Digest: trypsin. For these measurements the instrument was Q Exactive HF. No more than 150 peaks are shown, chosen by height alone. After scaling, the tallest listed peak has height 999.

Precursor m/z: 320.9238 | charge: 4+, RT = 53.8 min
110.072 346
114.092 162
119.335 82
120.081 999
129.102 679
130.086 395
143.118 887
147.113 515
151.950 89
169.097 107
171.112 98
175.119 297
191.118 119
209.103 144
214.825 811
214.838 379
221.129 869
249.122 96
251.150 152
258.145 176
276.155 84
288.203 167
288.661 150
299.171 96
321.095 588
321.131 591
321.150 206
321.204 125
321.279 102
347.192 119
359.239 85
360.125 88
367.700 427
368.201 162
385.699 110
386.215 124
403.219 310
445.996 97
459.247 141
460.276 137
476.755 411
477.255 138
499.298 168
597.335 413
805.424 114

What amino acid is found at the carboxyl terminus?
Lysine, i.e. K.

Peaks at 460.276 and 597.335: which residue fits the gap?
A gap of 137.059 fits histidine (H), residue mass 137.059.

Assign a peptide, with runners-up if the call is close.
1. GGLTFAHHLAEK: 99%

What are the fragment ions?
147.113 y1; 276.155 y2; 347.192 y3; 460.276 y4; 597.335 y5; 299.171 y5^2; 367.700 y6^2; 805.424 y7; 403.219 y7^2; 476.755 y8^2; 129.102 y1-H2O; 130.086 y1-NH3; 258.145 y2-H2O; 143.118 internal GL-CO; 171.112 internal GL; 209.103 internal AH; 221.129 internal TF-CO; 249.122 internal TF; 251.150 internal HL; 459.247 internal AHHL; 110.072 immonium H; 120.081 immonium F; 368.201 y6^2 iso1; 477.255 y8^2 iso1